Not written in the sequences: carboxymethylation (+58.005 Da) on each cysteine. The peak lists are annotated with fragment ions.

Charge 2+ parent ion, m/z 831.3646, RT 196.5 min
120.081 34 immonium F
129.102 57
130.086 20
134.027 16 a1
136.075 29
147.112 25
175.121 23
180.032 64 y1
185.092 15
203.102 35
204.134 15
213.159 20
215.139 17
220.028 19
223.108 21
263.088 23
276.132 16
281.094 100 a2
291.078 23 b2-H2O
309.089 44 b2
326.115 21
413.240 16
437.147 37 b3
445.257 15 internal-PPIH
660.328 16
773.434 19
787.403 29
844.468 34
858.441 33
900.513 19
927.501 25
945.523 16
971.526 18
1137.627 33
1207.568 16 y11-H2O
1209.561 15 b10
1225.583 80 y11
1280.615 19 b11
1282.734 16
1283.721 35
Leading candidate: CFQPPIHQSLATTC
P(correct): 0.90
Modifications: only the fixed ones; Matched intensity: 41%; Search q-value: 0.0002; Measured neutral mass: 1660.715 Da

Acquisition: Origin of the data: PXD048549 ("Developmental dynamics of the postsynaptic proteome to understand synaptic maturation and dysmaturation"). The study covers Callithrix jacchus and Mus musculus. Recorded for this sample: health: normal; time: adult; extract: postsynaptic density fraction. Digestion of the proteins employed trypsin. Instrument used: Q Exactive HF-X. Fragmentation used: HCD.